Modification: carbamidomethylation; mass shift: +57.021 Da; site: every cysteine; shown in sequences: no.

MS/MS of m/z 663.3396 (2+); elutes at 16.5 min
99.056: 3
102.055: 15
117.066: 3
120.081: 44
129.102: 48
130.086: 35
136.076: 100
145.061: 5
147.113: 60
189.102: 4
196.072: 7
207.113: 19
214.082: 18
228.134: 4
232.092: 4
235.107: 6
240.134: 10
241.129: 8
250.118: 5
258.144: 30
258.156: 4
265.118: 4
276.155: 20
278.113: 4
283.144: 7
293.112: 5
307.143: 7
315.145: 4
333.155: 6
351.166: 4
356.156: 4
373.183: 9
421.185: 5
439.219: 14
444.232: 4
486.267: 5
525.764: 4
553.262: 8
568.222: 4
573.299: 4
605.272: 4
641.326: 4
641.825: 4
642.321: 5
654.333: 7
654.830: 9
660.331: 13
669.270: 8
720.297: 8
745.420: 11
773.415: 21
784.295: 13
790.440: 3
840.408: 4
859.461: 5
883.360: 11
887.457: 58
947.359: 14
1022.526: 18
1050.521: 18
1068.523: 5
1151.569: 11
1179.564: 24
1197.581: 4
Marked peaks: 147.11 -> y1, 276.16 -> y2, 439.22 -> y3, 553.26 -> y4, 840.41 -> y7, 1068.52 -> y9, 258.16 -> b2, 373.18 -> b3, 486.27 -> b4, 573.30 -> b5, 660.33 -> b6, 773.42 -> b7, 887.46 -> b8, 444.23 -> b8^2+, 1050.52 -> b9, 525.76 -> b9^2+, 1179.56 -> b10, 129.10 -> y1-H2O, 130.09 -> y1-NH3, 258.14 -> y2-H2O, 241.13 -> b2-NH3, 356.16 -> b3-NH3, 642.32 -> b6-H2O, 745.42 -> a7, 859.46 -> a8, 1022.53 -> a9, 1151.57 -> a10, 654.33 -> prec-H2O^2+, 654.83 -> prec-NH3^2+, 228.13 -> internal LN, 250.12 -> internal NY-CO, 265.12 -> internal YE-CO, 278.11 -> internal NY, 293.11 -> internal YE, 102.06 -> immonium E, 136.08 -> immonium Y
Sequence: TRDISSLNYEK - confident
Elemental formula: C56H92N16O21; Precursor error: +1.8 ppm; Matched intensity: 72%; Bonds covered: 9 of 10; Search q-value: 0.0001; Species: Acetivibrio thermocellus; Observed mass: 1324.665 Da
Apparently also in the isolation window: GSSFYDTM[Oxidation]NCK (2+), giving 145.06 -> b2, 232.09 -> b3, 307.14 -> y2, 421.19 -> y3, 568.22 -> y4, 669.27 -> y5, 784.30 -> y6, 947.36 -> y7

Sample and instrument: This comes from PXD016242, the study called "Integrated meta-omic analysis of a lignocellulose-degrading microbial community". Sample details: organism: SEM1b microbial consortium (Ruminiclostridium thermocellum, Coprothermobacter proteolyticus, Methanothermobacter thermautotrophicus and others); material: cells from culture; medium: spruce cellulose medium; time: 23 h. Cleavage enzyme: trypsin. The spectra come from Q Exactive, and fragmentation was by HCD.